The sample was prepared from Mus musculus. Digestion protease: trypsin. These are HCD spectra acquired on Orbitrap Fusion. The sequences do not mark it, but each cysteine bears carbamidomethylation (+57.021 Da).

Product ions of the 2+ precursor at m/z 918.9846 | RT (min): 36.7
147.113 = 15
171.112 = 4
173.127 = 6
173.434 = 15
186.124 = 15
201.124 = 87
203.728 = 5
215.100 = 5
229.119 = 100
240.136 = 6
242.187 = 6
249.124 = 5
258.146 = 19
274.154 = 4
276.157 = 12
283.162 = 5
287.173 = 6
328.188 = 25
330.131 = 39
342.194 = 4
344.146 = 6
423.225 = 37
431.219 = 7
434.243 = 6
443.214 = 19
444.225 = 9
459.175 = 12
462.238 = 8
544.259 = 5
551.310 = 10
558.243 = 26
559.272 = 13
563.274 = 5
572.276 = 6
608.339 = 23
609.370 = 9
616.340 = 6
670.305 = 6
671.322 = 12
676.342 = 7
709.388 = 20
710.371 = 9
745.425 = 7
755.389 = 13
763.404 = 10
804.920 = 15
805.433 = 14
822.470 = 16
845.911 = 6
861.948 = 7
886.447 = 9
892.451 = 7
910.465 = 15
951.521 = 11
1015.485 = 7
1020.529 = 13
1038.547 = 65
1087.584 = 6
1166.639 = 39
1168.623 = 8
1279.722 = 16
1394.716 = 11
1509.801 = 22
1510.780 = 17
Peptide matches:
1) DLVDDLKSELTGKFEK - almost certain
Modified residues: none
Monoisotopic mass: 1835.9517 Da
Share of listed intensity explained: 76%
Cleavages seen: 14 of 15
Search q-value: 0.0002
From protein: Annexin A5 (Anxa5, P48036)
Location: 62-77
Measured neutral mass: 1835.955 Da
Order not fixed by the main ion series: D1-L2
Assignments: 147.113 (y1), 276.157 (y2), 423.225 (y3), 551.310 (y4), 608.339 (y5), 709.388 (y6), 822.470 (y7), 951.521 (y8), 1038.547 (y9), 1166.639 (y10), 1279.722 (y11), 1509.801 (y13), 755.389 (y13++), 804.920 (y14++), 229.119 (b2), 328.188 (b3), 443.214 (b4), 558.243 (b5), 671.322 (b6), 886.447 (b8), 1015.485 (b9), 258.146 (y2-H2O), 805.433 (y7-NH3), 1020.529 (y9-H2O), 201.124 (a2), 910.465 (prec-NH3++), 186.124 (int GK), 242.187 (int LK), 287.173 (int TGK), 330.131 (int VDD), 344.146 (int DDL), 434.243 (int TGKF), 462.238 (int GKFE)